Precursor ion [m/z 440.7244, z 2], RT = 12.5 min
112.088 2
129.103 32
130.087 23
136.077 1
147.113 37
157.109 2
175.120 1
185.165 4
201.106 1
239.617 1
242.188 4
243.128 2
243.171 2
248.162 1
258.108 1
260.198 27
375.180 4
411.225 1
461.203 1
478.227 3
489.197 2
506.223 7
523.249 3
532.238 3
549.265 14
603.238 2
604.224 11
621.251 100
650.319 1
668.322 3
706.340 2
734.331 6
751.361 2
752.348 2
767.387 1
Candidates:
  RMSMDLK	fairly confident, 95%
Precursor error: +4.1 ppm
Intensity explained: 85%
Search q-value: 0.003
Species: Homo sapiens
Precursor neutral mass: 879.434 Da
Specificity: one end was not made by the enzyme
Order not fixed by the main ion series: R1-S3
Labelled peaks:
m/z 147.11: y1
m/z 260.20: y2
m/z 375.18: b3
m/z 506.22: b4
m/z 621.25: b5
m/z 734.33: b6
m/z 129.10: y1-H2O
m/z 130.09: y1-NH3
m/z 242.19: y2-H2O
m/z 243.17: y2-NH3
m/z 489.20: b4-NH3
m/z 603.24: b5-H2O
m/z 604.22: b5-NH3
m/z 478.23: a4
m/z 706.34: a6
m/z 112.09: immonium R-NH3

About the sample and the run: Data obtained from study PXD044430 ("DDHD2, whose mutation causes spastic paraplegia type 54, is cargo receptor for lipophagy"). The biological material was derived from Homo sapiens. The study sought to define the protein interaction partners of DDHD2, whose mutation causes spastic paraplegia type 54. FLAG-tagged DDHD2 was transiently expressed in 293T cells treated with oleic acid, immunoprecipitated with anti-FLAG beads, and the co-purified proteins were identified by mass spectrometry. 293T cells transfected with FLAG-DDHD2, treated 24 h with oleic acid, lysed in NP-40; anti-FLAG immunoprecipitation, FLAG peptide elution; LC-MS/MS on Orbitrap Fusion Lumos. Recorded for this sample: strain: 293T; material: cell lysate; genotype: FLAG-DDHD2 overexpression; treatment: oleic acid; extract: anti-FLAG immunoprecipitation. Enzymatic digestion was performed using trypsin. Instrument: Orbitrap Fusion Lumos, HCD.